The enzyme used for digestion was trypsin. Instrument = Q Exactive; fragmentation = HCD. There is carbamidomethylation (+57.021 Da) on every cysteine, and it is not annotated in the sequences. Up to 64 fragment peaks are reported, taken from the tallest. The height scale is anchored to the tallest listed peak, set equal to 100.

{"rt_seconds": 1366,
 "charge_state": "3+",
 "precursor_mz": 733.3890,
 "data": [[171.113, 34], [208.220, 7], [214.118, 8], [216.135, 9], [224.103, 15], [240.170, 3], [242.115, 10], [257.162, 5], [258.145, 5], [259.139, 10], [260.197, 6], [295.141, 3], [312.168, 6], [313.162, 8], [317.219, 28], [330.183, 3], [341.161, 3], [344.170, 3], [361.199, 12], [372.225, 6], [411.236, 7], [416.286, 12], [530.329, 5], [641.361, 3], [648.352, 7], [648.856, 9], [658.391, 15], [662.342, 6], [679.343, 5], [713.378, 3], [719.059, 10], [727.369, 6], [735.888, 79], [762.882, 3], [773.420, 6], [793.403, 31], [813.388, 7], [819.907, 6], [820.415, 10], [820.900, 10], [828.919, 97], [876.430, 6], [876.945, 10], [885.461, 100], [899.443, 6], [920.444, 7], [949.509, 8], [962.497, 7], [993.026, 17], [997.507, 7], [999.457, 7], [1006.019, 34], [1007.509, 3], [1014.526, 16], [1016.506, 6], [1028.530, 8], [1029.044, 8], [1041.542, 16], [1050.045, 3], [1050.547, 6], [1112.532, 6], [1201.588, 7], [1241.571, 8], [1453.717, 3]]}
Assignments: 260.197: y2 | 317.219: y3 | 416.286: y4 | 530.329: y5 | 658.391: y6 | 773.420: y7 | 1016.506: y9 | 1201.588: y11 | 679.343: y12++ | 735.888: y13++ | 793.403: y14++ | 828.919: y15++ | 885.461: y16++ | 1014.526: y18++ | 1050.045: y19++ | 171.113: b2 | 258.145: b3 | 648.856: b12++ | 713.378: b13++ | 641.361: y6-NH3 | 727.369: y13-NH3++ | 819.907: y15-H2O++ | 820.415: y15-NH3++ | 876.945: y16-NH3++ | 962.497: y17-NH3++ | 1006.019: y18-NH3++ | 1041.542: y19-NH3++ | 411.236: b4-H2O | 214.118: int(NV) | 259.139: int(SK[+43.0058]) | 372.225: int(SK[+43.0058]L) | 1050.547: y19++ isotope
Best candidate: VASK[+43.0058]LADLRGQNEDQNVGIK
Conf.: good
Elemental formula: C91H156N30O33
Mass error: +0.0 ppm
Backbone bonds with an ion: 17 of 19
Neutral mass: 2197.145 Da